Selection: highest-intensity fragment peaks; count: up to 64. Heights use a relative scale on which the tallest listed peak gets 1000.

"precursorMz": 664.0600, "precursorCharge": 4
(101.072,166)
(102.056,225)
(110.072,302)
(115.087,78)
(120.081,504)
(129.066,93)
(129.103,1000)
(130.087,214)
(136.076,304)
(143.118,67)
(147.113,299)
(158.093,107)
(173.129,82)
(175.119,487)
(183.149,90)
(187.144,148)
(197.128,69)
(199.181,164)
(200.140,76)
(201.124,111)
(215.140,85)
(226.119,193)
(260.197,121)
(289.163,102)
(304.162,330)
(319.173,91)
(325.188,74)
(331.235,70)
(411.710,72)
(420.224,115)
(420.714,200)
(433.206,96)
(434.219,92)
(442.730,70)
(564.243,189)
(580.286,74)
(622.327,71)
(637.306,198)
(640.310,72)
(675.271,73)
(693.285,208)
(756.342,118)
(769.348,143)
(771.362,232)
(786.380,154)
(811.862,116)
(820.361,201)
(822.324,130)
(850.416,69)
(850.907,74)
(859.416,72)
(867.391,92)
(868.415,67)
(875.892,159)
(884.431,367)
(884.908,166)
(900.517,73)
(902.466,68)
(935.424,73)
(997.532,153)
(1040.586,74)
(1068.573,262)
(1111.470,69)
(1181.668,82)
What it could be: {"QKRDEEVQ[Deamidated]QYREQLEEMEER": "40%", "QKRDEEVQQYREQLEEMEER picked at isotope +1": "30%", "QKRDEEVQQ[Deamidated]YREQLEEMEER": "15%"}
Species: Homo sapiens | Measured neutral mass: 2652.211 Da
Fragment matches (top candidate): 175.119 is y(1), 304.162 is y(2), 433.206 is y(3), 564.243 is y(4), 693.285 is y(5), 822.324 is y(6), 935.424 is y(7), 756.342 is y(11)++, 820.361 is y(12)++, 884.908 is y(13)++, 786.380 is b(6), 158.093 is y(1)-NH3, 675.271 is y(5)-H2O, 811.862 is y(12)-NH3++, 875.892 is y(13)-H2O++, 640.310 is b(5)-NH3, 769.348 is b(6)-NH3, 868.415 is b(7)-NH3, 434.219 is b(7)-H2O++, 850.907 is b(13)-H2O++, 101.072 is a(1), 102.056 is immonium E, 136.076 is immonium Y

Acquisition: Species of origin: Homo sapiens. Cells fractionated into secreted, cytoplasmic and nuclear fractions; proteins digested for bottom-up data-dependent LC-MS/MS on a Q Exactive Orbitrap; MaxQuant label-free quantification. Experimental condition: material: primary fibroblasts; treatment: untreated control; extract: cytoplasmic fraction; method: LC-MS/MS data-dependent, Q Exactive, label-free. The protease here was trypsin. Ions fragmented via HCD.